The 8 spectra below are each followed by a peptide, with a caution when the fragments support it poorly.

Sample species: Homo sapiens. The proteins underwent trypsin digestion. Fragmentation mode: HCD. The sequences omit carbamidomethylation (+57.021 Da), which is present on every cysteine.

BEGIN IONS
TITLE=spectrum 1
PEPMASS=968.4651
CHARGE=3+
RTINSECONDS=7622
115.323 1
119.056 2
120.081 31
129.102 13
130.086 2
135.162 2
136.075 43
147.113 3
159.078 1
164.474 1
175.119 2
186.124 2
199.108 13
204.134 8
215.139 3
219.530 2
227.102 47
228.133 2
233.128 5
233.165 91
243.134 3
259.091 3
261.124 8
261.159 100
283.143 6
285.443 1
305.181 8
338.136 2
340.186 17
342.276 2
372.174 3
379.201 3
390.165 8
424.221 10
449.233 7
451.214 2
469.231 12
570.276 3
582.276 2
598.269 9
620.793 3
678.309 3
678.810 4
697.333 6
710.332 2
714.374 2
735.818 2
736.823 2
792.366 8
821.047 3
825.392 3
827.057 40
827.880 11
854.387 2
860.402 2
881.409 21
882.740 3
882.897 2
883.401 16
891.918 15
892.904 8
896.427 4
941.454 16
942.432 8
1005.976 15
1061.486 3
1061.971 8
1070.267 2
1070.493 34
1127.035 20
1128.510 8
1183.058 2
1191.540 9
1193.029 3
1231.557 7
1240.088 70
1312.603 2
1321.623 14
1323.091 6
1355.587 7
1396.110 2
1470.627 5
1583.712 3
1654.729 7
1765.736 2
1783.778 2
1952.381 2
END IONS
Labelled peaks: {"y1 +K": 147.113, "y2 +G": 204.134, "y3 +T": 305.181, "y5 +GS": 449.233, "y10": 854.387, "y12(2+) +ER": 570.276, "y13(2+) +T": 620.793, "y14(2+) +D": 678.309, "y15 +D": 1470.627, "y15(2+)": 735.818, "y16 +L": 1583.712, "y16(2+)": 792.366, "y17(2+) +A": 827.880, "y18(2+) +Q": 891.918, "y19(2+) +V": 941.454, "y20(2+) +E": 1005.976, "y21(2+) +E": 1070.493, "y22(2+) +I": 1127.035, "y23(2+) +E": 1191.540, "y24(2+) +P": 1240.088, "y24(3+)": 827.057, "y25(2+) +Y": 1321.623, "y25(3+)": 881.409, "b2 +IF": 261.159, "b3 +Y": 424.221, "y1-18": 129.102, "y1-17": 130.086, "y2-18": 186.124, "y18-18(2+)": 882.897, "y18-17(2+)": 883.401, "y21-18(2+)": 1061.486, "y21-17(2+)": 1061.971, "y23-17(2+)": 1183.058, "y24-17(2+)": 1231.557, "y25-18(2+)": 1312.603, "a2": 233.165, "internal TG": 159.078, "internal PE-28": 199.108, "internal EI-28": 215.139, "internal PE": 227.102, "internal VQ": 228.133, "internal YP-28": 233.128, "internal EI": 243.134, "internal EE": 259.091, "internal YP": 261.124, "internal PEI": 340.186, "internal EIE": 372.174, "internal YPE": 390.165, "internal PEIE": 469.231, "internal PEIEE": 598.269, "immonium F": 120.081, "immonium Y": 136.075, "y14(2+) M+1": 678.810}
Rank 1: IFYPEIEEVQALDDTERGSGGFGSTGK with an M+1 precursor
Conf.: good, 90%
Other possibilities: -

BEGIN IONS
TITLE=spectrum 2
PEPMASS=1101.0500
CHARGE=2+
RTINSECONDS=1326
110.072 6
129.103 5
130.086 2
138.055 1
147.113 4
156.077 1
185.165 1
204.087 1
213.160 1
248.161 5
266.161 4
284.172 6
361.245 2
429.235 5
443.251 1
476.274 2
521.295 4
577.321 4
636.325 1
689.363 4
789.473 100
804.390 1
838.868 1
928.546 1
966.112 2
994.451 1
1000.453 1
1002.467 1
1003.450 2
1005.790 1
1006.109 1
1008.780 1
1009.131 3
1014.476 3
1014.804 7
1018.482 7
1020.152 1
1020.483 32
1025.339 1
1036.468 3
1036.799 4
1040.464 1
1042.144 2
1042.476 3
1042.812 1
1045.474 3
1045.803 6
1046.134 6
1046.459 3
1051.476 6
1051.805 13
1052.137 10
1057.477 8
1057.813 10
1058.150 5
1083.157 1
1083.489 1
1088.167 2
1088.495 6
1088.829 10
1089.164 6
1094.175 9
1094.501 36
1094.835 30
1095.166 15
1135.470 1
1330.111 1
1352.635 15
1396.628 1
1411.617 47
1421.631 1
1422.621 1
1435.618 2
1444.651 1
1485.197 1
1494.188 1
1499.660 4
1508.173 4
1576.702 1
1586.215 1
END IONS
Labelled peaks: {"y1 +K": 147.113, "y2 +T": 248.161, "y3 +I": 361.245, "y4 +D": 476.274, "y1-18": 129.103, "y1-17": 130.086}
Rank 1: (+43.01)-YQFDPPGPPTRLEPSDITK
Conf.: good, 90%
Other possibilities: -
Precursor error: +2.5 ppm

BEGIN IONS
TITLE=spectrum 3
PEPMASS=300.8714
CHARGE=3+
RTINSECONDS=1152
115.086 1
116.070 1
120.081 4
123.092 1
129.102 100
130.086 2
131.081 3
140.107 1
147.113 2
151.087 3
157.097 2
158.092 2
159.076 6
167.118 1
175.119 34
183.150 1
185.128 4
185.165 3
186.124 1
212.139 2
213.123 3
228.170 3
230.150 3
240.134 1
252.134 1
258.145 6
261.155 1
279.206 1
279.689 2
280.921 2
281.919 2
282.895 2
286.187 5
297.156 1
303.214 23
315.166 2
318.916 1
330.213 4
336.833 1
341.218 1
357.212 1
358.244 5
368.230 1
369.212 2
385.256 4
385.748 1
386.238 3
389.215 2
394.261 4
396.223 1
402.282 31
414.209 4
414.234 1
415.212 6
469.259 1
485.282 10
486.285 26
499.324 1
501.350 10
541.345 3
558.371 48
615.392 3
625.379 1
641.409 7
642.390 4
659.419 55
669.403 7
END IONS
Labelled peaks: {"y1 +R": 175.119, "y2 +K": 303.214, "y3 +V": 402.282, "y4 +V": 501.350, "y5 +G": 558.371, "y5(2+)": 279.689, "y6 +T": 659.419, "y6(2+)": 330.213, "y7(2+) +K": 394.261, "b5": 499.324, "y1-17": 158.092, "y2-17": 286.187, "y3-17": 385.256, "y5-17": 541.345, "y6-18": 641.409, "y6-17": 642.390, "y7-17(2+)": 385.748, "internal GV-28": 129.102, "internal TG-28": 131.081, "internal GV": 157.097, "internal TG": 159.076, "internal KT-18": 212.139, "internal VK": 228.170, "internal KT": 230.150, "internal TGV-18": 240.134, "internal TGV": 258.145, "internal TGVV": 357.212, "internal KTGV": 386.238}
Rank 1: IKTGVVKR
Conf.: firm, 99%
Other possibilities: -
Precursor error: +0.8 ppm

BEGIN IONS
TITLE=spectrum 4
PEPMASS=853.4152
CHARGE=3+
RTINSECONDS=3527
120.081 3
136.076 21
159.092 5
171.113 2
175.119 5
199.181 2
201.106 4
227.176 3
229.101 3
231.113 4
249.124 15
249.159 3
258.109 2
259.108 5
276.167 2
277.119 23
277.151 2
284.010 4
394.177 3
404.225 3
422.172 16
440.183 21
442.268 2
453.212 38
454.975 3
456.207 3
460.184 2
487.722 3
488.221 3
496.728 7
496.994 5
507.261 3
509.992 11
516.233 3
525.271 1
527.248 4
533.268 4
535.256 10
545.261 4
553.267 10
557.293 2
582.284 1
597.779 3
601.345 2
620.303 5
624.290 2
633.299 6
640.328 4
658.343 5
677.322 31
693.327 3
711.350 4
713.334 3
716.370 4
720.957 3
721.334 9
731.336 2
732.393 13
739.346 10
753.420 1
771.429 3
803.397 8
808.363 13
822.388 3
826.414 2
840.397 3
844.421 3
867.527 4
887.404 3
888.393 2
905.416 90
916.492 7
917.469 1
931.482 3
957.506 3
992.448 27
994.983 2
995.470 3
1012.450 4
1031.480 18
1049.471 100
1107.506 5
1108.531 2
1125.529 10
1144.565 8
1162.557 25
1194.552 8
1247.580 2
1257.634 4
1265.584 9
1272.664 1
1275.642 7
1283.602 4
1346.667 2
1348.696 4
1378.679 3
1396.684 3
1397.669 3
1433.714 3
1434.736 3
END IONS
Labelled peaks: {"y1 +R": 175.119, "y2 +T": 276.167, "y3 +Q": 404.225, "y4 +E": 533.268, "y5 +S": 620.303, "y6 +G": 677.322, "y7 +M": 808.363, "y8 +P": 905.416, "y8(2+)": 453.212, "y9 +S": 992.448, "y9(2+)": 496.728, "y10 +G": 1049.471, "y11 +L": 1162.557, "y12 +L": 1275.642, "y13 +A": 1346.667, "y14 +S": 1433.714, "b2 +EF": 277.119, "b3 +Y": 440.183, "b4 +L": 553.267, "b5 +W": 739.346, "b6 +T": 840.397, "b8 +DG": 1012.450, "b9 +L": 1125.529, "b11 +SA": 1283.602, "b12 +L": 1396.684, "y8-18": 887.404, "y8-17": 888.393, "y9-18(2+)": 487.722, "y12-18": 1257.634, "y19-17(2+)": 994.983, "b2-18": 259.108, "b3-18": 422.172, "b4-18": 535.256, "b5-18": 721.334, "b6-18": 822.388, "b10-18": 1194.552, "b11-18": 1265.584, "b12-18": 1378.679, "a2": 249.124, "a4": 525.271, "a5": 711.350, "internal GL": 171.113, "internal LL-28": 199.181, "internal PM-28": 201.106, "internal LL": 227.176, "internal PM": 229.101, "internal EQ": 258.109, "internal WTDG": 460.184, "immonium F": 120.081, "immonium Y": 136.076, "immonium W": 159.092, "y9-18(2+) M+1": 488.221}
Rank 1: EFYLWTDGLSALLGSPMGSEQTR
Conf.: firm, 99%
Other possibilities: -
Precursor error: +3.1 ppm

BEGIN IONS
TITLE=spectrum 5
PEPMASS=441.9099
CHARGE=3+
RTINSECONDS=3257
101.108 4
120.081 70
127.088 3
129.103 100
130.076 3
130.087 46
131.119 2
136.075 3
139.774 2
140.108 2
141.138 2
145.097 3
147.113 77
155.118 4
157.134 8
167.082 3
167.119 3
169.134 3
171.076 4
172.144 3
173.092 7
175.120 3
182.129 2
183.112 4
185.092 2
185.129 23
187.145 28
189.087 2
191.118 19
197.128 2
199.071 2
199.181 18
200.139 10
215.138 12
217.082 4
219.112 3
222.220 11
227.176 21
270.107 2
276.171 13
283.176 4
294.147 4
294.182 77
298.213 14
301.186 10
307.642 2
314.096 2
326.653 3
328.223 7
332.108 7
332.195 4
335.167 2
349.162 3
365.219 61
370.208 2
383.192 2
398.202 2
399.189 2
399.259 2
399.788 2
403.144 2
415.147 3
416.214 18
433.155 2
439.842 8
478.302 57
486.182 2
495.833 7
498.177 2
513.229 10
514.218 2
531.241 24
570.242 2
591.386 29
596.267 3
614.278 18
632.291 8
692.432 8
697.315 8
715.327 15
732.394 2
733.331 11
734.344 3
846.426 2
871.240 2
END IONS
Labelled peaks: {"y1 +K": 147.113, "y2 +F": 294.182, "y3 +A": 365.219, "y3(2+)": 183.112, "y4 +L": 478.302, "y5 +L": 591.386, "y6 +T": 692.432, "b2 +KA": 200.139, "b3 +T": 301.186, "b4 +D": 416.214, "b5 +D": 531.241, "b6 +T": 632.291, "b7 +T": 733.331, "b8 +L": 846.426, "y1-18": 129.103, "y1-17": 130.087, "y2-18": 276.171, "b2-18": 182.129, "b3-18": 283.176, "b4-18": 398.202, "b4-17": 399.189, "b5-18": 513.229, "b5-17": 514.218, "b6-18": 614.278, "b6-18(2+)": 307.642, "b7-18": 715.327, "a1": 101.108, "a2": 172.144, "internal AT-28": 145.097, "internal LA-28": 157.134, "internal AT": 173.092, "internal LA": 185.129, "internal TL-28": 187.145, "internal TD-28": 189.087, "internal AF-28": 191.118, "internal TL-18": 197.128, "internal TD-18": 199.071, "internal LL-28": 199.181, "internal TL": 215.138, "internal TD": 217.082, "internal AF": 219.112, "internal LL": 227.176, "internal LLA": 298.213, "internal TDD-18": 314.096, "internal TLL": 328.223, "internal TDD": 332.108, "internal LAF": 332.195, "internal TLLA": 399.259, "internal ATDD": 403.144, "internal TDDT": 433.155, "immonium F": 120.081}
Rank 1: KATDDTTLLAFK
Conf.: firm, 99%
Other possibilities: -
Precursor error: -0.2 ppm

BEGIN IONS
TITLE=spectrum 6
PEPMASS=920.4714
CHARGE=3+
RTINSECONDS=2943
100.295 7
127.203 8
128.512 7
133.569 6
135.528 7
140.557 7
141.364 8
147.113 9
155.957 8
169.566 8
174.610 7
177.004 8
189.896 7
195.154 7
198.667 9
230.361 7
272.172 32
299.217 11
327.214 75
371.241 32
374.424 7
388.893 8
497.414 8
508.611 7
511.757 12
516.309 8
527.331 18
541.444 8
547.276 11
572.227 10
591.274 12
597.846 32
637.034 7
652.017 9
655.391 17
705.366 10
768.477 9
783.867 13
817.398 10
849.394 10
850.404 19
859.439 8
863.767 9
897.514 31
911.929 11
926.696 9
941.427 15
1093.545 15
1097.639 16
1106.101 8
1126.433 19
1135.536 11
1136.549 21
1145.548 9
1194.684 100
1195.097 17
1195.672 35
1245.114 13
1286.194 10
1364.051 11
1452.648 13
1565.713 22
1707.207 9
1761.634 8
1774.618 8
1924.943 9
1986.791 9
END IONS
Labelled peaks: {"y2 +PR": 272.172, "y3 +V": 371.241, "y5 +GV": 527.331, "y6 +Q": 655.391, "y7 +L": 768.477, "y8 +E": 897.514, "y10 +TV": 1097.639, "y11 +P": 1194.684, "y11(2+)": 597.846, "b3 +RAV": 327.214, "b10(2+)": 511.757, "b11 +A": 1093.545, "b11(2+)": 547.276, "b14 +EDD": 1452.648, "b15 +L": 1565.713, "b22(2+)": 1145.548, "b23(2+) +V": 1195.097, "b22-18(2+)": 1136.549, "a3": 299.217}
Rank 1: RAVPPNN(+0.98)SNAAEDDLPTVELQGVVPR
Conf.: speculative, 35%
Other possibilities: RAVPPN(+0.98)NSNAAEDDLPTVELQGVVPR, speculative, 35%; RAVPPNNSN(+0.98)AAEDDLPTVELQGVVPR, speculative, 30%

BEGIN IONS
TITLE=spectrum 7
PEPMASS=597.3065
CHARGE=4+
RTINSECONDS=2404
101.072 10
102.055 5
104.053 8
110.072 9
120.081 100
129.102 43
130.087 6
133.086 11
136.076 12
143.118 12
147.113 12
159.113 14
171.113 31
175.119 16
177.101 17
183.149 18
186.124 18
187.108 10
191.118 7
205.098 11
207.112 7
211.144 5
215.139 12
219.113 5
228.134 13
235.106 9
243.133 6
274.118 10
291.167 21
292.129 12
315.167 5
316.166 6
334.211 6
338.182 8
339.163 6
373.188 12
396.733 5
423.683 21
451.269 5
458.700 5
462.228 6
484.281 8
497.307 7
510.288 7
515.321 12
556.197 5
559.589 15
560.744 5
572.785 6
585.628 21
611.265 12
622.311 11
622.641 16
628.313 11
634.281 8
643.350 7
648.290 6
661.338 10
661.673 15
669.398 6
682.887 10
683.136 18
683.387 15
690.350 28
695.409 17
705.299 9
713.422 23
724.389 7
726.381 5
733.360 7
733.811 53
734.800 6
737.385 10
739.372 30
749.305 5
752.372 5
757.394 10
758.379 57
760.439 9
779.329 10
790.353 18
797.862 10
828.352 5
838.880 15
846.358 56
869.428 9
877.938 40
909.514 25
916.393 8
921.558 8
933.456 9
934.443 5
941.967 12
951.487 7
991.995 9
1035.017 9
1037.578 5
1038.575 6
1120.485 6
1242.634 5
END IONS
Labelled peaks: {"y1 +K": 147.113, "y3 +GS": 291.167, "y6 +NND": 634.281, "y7 +D": 749.305, "y8 +P": 846.358, "y8(2+)": 423.683, "y11(2+) +LGK": 572.785, "y16(2+)": 877.938, "y16(3+)": 585.628, "y17(2+) +Q": 941.967, "y17(3+)": 628.313, "y18(3+) +V": 661.338, "y19(2+) +S": 1035.017, "y19(3+)": 690.350, "y20(3+) +F": 739.372, "y21(3+) +G": 758.379, "b2 +IG": 171.113, "y1-18": 129.102, "y1-17": 130.087, "y8-18": 828.352, "y16-17(2+)": 869.428, "y17-17(2+)": 933.456, "a2": 143.118, "internal GFS-18": 274.118, "internal GFS": 292.129, "internal SVQ": 315.167, "internal PDNND": 556.197, "immonium Q": 101.072, "immonium E": 102.055, "immonium F": 120.081, "y18(3+) M+1": 661.673}
Rank 1: IGFSVQPDRLELGKPDNNDGSK
Conf.: firm, 99%
Other possibilities: -
Precursor error: +1.9 ppm

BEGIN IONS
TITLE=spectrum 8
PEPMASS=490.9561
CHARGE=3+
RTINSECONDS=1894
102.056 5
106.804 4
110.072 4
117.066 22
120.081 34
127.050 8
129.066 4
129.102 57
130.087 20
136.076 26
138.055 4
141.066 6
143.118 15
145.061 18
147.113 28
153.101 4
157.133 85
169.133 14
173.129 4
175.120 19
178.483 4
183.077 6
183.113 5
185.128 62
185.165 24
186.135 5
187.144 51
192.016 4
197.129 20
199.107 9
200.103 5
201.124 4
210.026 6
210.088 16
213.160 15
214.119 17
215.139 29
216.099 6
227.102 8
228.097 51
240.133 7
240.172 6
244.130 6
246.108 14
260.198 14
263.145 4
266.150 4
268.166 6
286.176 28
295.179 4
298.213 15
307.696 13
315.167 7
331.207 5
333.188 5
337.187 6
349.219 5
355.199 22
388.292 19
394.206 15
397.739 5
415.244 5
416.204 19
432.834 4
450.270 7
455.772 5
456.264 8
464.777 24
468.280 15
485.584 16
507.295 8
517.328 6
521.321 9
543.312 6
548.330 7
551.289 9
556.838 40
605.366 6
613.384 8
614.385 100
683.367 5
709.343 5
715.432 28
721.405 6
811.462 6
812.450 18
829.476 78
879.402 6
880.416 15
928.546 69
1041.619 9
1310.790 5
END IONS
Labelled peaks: {"y1 +K": 147.113, "y2 +L": 260.198, "y3 +K": 388.292, "y4 +E": 517.328, "y5 +P": 614.385, "y5(2+)": 307.696, "y6 +T": 715.432, "y7 +N": 829.476, "y7(2+)": 415.244, "y8 +V": 928.546, "y8(2+)": 464.777, "y9 +I": 1041.619, "y9(2+)": 521.321, "y10(2+) +A": 556.838, "y11(2+) +L": 613.384, "b2 +GS": 145.061, "b3 +T": 246.108, "b6 +LAI": 543.312, "y1-18": 129.102, "y1-17": 130.087, "y3-17(2+)": 186.135, "y6-18(2+)": 349.219, "y7-18": 811.462, "y7-17": 812.450, "y8-18(2+)": 455.772, "y8-17(2+)": 456.264, "y10-17(2+)": 548.330, "b2-18": 127.050, "b3-18": 228.097, "a2": 117.066, "internal LA-28": 157.133, "internal LA": 185.128, "internal IV-28": 185.165, "internal TL-28": 187.144, "internal TL-18": 197.129, "internal TP": 199.107, "internal IV": 213.160, "internal VN": 214.119, "internal TL": 215.139, "internal NT": 216.099, "internal PE": 227.102, "internal TLA-18": 268.166, "internal TLA": 286.176, "internal LAI": 298.213, "internal VNT": 315.167, "internal PEK-18": 337.187, "internal PEK": 355.199, "internal PEKL": 468.280, "immonium E": 102.056}
Rank 1: GSTLAIVNTPEKLK
Conf.: firm, 99%
Other possibilities: -
Precursor error: +0.8 ppm